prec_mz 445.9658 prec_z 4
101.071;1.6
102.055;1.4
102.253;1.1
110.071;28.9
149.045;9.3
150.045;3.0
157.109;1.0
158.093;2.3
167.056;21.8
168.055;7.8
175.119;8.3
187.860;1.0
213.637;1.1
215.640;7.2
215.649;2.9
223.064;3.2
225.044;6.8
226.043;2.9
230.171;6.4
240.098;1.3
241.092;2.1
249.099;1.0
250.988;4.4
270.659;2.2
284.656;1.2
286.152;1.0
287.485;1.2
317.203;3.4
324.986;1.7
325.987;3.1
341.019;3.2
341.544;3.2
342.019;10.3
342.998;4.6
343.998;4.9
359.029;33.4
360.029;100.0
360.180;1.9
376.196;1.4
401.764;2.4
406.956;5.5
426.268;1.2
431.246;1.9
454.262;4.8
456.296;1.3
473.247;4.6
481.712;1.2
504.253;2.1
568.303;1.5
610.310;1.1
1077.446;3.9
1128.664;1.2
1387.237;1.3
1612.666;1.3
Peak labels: 175.119 y1, 481.712 y7²⁺, 1077.446 y8, 317.203 b1, 454.262 b2, 157.109 y1-H2O, 158.093 y1-NH3, 286.152 y2-H2O, 426.268 a2, 102.055 immonium E, 110.071 immonium H, 230.171 intact tag
Peptide: [+229.1629]-SHHLDEDEERER (0.90)
Elemental formula: C69[13C]4H114N23[15N]O28
Theoretical neutral mass: 1779.8339 Da
Precursor mass error: +0.1 ppm
Intensity explained: 19%
Bonds covered: 5 of 11
Source protein: BTB/POZ domain-containing adapter for CUL3-mediated RhoA degradation protein 3 (KCTD10, Q9H3F6)
Residues: 282-293
Taxon: Homo sapiens
Neutral mass: 1779.834 Da

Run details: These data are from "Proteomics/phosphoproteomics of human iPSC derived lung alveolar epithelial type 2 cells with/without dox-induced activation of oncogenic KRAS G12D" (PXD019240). This sample is of Homo sapiens origin. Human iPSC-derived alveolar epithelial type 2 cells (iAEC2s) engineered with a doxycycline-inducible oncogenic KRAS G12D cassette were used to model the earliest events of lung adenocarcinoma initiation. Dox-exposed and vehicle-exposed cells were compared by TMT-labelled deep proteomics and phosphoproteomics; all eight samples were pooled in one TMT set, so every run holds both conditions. Experimental condition: strain: iPSC line with NKX2-1 GFP and SFTPC tdTomato reporters; material: iPSC-derived alveolar epithelial type 2 cells; genotype: doxycycline-inducible KRAS G12D in AAVS1; extract: whole proteome; tmt mix: doxycycline vs vehicle. The peptides come from proteins digested with trypsin. The spectra were recorded on Q Exactive HF-X. Note that fragments of known charge are reported as if singly charged.